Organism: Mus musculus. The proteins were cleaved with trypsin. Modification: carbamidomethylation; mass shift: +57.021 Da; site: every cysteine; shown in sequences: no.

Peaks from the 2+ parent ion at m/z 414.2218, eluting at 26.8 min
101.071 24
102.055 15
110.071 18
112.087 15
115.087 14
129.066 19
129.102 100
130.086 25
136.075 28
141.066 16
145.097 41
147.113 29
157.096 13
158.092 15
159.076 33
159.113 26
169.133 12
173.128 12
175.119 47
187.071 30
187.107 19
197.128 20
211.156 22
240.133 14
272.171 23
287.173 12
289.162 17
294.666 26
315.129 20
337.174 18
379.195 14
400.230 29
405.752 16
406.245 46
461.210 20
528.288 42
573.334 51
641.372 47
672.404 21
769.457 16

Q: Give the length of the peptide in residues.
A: A total of 7 residues.

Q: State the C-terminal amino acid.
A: R (arginine).

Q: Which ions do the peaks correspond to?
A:
imm. Q 101.071
imm. E 102.055
imm. R-NH3 112.087
y1-NH3 158.092
a2 159.076
y1 175.119
b2 187.071
y2 272.171
y3 400.230
y4 528.288
y5 641.372

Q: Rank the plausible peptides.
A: GELQQPR
P(correct): 0.99
Competing matches: -

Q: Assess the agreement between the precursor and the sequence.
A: Taking 414.2221 as the calculated m/z, the error equals -0.8 ppm.

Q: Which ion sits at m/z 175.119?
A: m/z 175.119 is identified as y1, representing the last residue (R), charge 1+.